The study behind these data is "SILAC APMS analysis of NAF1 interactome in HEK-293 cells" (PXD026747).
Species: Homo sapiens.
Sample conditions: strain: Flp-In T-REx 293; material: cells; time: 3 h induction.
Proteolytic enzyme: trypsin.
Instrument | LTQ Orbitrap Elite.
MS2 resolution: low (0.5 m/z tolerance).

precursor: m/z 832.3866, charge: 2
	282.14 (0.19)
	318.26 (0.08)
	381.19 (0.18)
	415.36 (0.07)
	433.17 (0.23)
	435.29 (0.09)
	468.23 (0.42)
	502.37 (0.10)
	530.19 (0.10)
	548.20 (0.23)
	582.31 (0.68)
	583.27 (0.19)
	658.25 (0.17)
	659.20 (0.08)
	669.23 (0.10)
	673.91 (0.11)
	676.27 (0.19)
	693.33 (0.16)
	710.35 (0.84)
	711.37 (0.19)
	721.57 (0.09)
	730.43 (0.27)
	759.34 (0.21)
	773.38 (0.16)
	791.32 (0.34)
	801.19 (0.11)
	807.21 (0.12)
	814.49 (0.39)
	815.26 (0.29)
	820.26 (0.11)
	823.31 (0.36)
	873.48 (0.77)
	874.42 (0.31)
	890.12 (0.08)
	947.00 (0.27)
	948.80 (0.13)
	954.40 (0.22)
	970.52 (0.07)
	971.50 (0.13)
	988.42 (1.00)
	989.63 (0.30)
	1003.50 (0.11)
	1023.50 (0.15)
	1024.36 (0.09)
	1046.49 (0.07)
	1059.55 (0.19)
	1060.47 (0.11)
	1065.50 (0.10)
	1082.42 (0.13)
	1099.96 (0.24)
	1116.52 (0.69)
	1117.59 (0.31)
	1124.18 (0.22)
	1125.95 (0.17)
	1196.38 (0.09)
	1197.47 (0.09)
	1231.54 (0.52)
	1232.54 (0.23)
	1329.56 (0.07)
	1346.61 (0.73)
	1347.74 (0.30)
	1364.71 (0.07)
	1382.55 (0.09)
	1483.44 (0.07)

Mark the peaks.
- y2 +TR(+6.02), 282.14
- y3 +V, 381.19
- y4 +S, 468.23
- y5 +N, 582.31
- y6 +Q, 710.35
- y7 +Y, 873.48
- y8 +D, 988.42
- y9 +Q, 1116.52
- y10 +D, 1231.54
- y11 +D, 1346.61
- y11 2+, 673.91
- y12 2+ +I, 730.43
- y13 2+ +G, 759.34
- b3 +FGI, 318.26
- b4 +D, 433.17
- b5 +D, 548.20
- b6 +Q, 676.27
- b7 +D, 791.32
- b8 +Y, 954.40
- b9 +Q, 1082.42
- b10 +N, 1196.38
- b12 +SV, 1382.55
- b13 +T, 1483.44
- y6-NH3, 693.33
- y8-H2O, 970.52
- y8-NH3, 971.50
- y11-NH3, 1329.56
- b4-H2O, 415.36
- b5-H2O, 530.19
- b6-H2O, 658.25
- b7-H2O, 773.38
- b12-H2O, 1364.71
- parent-H2O 2+, 823.31
- y5 isotope, 583.27
- y6 isotope, 711.37
- y7 isotope, 874.42
- y9 isotope, 1117.59
- y10 isotope, 1232.54
- y11 isotope, 1347.74

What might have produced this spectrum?
FGIDDQDYQNSVTR(+6.02)
Probability: 0.99